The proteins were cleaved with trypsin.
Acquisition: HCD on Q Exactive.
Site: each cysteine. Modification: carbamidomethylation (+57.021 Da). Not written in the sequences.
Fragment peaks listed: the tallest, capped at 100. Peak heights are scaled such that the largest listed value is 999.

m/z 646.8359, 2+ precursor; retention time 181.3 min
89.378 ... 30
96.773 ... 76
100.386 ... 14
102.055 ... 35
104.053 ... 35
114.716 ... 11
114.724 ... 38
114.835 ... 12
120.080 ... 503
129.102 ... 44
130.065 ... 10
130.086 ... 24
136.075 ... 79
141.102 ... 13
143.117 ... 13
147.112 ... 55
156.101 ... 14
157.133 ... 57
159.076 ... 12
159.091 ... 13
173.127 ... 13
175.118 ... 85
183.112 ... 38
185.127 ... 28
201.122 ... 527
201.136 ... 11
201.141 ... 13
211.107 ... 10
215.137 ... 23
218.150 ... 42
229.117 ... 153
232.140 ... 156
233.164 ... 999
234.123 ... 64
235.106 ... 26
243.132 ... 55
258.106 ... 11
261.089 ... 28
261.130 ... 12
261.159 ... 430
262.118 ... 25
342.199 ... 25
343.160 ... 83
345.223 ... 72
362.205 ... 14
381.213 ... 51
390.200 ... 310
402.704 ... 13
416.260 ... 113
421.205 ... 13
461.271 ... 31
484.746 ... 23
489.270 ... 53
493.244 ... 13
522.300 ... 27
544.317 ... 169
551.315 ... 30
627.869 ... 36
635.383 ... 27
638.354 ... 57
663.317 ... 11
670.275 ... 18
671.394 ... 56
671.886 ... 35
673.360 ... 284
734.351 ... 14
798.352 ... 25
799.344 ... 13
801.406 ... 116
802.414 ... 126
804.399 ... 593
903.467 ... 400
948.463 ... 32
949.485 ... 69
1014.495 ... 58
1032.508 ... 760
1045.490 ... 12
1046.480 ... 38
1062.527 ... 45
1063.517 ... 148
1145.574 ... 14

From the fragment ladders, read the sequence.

The precursor at m/z 646.8359, charge 2+, has a neutral mass of 1291.657 Da.

The y ions, taken from the C-terminus, build up from water plus a proton (19.018):
y1 175.118: +156.100 = R
y2 232.140: +57.022 = G
y3 345.223: +113.083 = L/I
y4 416.260: +71.037 = A
y5 544.317: +128.057 = Q
y6 673.360: +129.043 = E
y7 804.399: +131.039 = M
y8 903.467: +99.068 = V
y9 1032.508: +129.041 = E
Taking the last y ion from MH+ leaves 260.16 = possibly F + L/I (order not shown)

The b series is read from the N-terminus and starts from a proton (1.007):
b2 261.159: +260.152 = possibly F + L/I (order not shown)
b3 390.200: +129.041 = E
b4 489.270: +99.070 = V

Result: <gap 260.152>EVMEQALGR, incomplete where a mass is shown. I and L are not distinguished.

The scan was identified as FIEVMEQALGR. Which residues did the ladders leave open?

260.152: FI, 260.152 by calculation
Its calculated mass is 1291.659 Da, and the precursor gives 1291.657.

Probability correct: 0.99
What each peak is:
  102.055 imm(E)
  104.053 imm(M)
  120.080 imm(F)
  157.133 internal-AL-CO
  175.118 y1
  185.127 internal-AL
  201.122 internal-EV-CO
  211.107 internal-EV-H2O
  215.137 internal-IE-CO
  229.117 internal-EV
  232.140 y2
  233.164 a2
  243.132 internal-IE
  258.106 internal-EQ
  261.089 internal-ME
  261.159 b2
  342.199 internal-IEV
  345.223 y3
  362.205 a3
  390.200 b3
  402.704 y7 2+
  416.260 y4
  461.271 a4
  489.270 b4
  544.317 y5
  673.360 y6
  804.399 y7
  903.467 y8
  1014.495 y9-H2O
  1032.508 y9